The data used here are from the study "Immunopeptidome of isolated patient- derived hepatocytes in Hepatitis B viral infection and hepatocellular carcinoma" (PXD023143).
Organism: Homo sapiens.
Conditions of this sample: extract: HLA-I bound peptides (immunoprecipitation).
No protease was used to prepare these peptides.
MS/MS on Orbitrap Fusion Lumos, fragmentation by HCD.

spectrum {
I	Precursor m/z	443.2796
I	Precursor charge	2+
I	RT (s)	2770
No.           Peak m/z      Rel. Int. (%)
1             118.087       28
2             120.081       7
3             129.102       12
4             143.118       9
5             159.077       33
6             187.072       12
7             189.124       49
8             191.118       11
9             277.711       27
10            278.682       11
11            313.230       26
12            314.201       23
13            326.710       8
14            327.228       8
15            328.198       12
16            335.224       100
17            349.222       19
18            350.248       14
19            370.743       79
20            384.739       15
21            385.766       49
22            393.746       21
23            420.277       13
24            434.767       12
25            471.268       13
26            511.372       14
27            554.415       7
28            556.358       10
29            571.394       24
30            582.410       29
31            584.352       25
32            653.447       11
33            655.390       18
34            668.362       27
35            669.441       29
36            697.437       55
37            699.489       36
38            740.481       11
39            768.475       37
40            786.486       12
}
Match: DAKRLIAV [secure]
PTMs: none | Elemental formula: C39H72N12O11 | Error: +0.3 ppm | Cleavages seen: 7 of 7 | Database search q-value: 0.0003 | Protein match: E3 ubiquitin-protein ligase RNF213 (RNF213, Q63HN8) | Species: Homo sapiens | Observed mass: 884.545 Da
What each peak is: 118.087 y1; 159.077 a2; 187.072 b2; 189.124 y2; 349.222 b6(2+); 350.248 y6(2+); 384.739 b7(2+); 385.766 y7(2+); 434.767 precursor-NH3(2+); 471.268 b4; 511.372 KRLI internal; 556.358 a5; 571.394 y5; 584.352 b5; 669.441 a6; 697.437 b6; 699.489 y6; 740.481 a7; 768.475 b7